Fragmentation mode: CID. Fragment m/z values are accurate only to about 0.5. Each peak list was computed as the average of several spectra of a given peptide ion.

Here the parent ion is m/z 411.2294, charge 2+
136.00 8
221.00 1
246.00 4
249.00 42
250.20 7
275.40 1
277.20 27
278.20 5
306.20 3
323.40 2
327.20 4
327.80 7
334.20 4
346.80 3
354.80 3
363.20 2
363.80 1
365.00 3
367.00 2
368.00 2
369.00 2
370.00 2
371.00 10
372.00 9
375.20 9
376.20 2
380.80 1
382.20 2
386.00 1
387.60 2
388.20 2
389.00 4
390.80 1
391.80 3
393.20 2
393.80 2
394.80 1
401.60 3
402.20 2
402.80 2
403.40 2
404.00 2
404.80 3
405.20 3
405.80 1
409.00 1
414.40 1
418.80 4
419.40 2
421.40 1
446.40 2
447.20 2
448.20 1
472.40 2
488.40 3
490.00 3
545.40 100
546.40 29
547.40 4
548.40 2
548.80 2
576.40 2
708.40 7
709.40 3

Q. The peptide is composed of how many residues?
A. Residue count: 7.

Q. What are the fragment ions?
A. y5 545.40 | a2 249.00 | y5 M+1 546.40 | b2 277.20 | y3 375.20 | immonium Y 136.00 | y6 708.40 | b3 334.20 | y4 488.40 | y6 M+1 709.40 | a3 306.20 | y6++ 354.80 | b4 447.20 | y3 M+1 376.20

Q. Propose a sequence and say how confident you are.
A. IYGLEAR [95%]

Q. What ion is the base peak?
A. Ion y5 is the peak at m/z 545.40: the last 5 residues (GLEAR), charge 1+.

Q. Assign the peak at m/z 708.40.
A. Ion: y6. m/z: 708.40. Corresponds to the last 6 residues (YGLEAR), charge 1+.